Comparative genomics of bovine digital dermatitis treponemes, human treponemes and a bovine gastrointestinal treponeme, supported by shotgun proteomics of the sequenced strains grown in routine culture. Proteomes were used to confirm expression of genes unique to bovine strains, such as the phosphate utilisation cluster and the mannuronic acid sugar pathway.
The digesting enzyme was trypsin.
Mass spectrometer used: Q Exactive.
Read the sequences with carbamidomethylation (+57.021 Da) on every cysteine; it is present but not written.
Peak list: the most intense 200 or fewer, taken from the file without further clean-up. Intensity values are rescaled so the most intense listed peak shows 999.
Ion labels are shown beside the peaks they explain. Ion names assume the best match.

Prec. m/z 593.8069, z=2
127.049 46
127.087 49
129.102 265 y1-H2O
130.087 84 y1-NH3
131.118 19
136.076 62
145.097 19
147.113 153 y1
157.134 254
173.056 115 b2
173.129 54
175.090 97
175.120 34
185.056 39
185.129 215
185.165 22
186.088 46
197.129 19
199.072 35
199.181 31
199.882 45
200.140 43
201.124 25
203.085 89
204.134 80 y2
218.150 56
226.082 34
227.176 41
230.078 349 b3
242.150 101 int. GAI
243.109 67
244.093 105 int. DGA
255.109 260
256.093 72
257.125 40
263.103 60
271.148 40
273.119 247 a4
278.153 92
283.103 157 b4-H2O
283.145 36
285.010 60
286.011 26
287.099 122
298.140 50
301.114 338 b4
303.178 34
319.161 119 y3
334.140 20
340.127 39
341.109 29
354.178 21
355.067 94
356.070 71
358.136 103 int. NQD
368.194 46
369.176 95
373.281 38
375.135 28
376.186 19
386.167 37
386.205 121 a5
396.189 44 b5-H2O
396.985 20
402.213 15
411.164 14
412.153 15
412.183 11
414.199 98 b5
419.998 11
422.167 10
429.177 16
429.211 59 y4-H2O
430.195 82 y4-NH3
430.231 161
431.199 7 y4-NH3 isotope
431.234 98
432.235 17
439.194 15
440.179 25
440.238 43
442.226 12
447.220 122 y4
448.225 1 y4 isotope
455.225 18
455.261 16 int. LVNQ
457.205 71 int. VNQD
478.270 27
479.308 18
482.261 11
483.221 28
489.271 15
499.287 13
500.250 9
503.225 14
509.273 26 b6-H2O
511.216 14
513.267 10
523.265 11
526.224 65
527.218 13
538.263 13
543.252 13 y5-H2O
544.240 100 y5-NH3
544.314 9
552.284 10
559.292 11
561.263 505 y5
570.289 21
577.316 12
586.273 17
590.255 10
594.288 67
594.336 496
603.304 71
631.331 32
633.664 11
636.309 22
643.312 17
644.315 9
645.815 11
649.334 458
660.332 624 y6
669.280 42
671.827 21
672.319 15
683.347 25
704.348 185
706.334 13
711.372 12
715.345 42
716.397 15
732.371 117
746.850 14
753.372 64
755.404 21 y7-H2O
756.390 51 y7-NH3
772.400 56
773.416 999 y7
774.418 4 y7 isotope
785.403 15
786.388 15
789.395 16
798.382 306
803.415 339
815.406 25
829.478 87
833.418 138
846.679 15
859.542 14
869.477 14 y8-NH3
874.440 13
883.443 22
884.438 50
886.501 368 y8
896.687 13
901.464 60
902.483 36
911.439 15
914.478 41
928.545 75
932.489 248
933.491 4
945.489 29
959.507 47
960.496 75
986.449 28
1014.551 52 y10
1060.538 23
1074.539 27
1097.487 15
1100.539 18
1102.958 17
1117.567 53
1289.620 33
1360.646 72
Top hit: GDGAILVNQDGK [0.99]
Modified residues: none
Precursor error: +0.2 ppm
Bond coverage: 10 of 11
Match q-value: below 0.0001
Neutral mass: 1185.599 Da